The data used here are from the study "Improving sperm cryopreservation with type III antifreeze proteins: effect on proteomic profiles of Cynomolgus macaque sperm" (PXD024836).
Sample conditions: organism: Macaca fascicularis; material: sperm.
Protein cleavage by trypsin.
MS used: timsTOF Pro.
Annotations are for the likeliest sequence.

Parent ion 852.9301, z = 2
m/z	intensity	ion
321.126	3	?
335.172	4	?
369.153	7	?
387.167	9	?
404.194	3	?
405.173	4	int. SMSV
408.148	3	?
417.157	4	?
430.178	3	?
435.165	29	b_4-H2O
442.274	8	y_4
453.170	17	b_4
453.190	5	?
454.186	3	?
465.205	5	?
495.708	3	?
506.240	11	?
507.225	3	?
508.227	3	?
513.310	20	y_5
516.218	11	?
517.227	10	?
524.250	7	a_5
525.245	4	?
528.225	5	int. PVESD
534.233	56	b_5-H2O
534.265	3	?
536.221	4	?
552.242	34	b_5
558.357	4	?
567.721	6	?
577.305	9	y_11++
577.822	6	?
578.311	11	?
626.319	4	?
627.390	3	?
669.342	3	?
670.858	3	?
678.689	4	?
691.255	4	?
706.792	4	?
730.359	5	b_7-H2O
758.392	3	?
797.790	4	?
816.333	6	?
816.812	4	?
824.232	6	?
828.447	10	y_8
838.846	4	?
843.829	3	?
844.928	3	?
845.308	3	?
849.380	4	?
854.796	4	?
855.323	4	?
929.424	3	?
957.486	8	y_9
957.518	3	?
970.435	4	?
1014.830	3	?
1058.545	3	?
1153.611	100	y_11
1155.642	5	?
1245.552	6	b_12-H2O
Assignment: FSMSVPVESDIAPVAR (moderate, 80%); else something else (very low, 20%)
Neutral mass: 1703.846 Da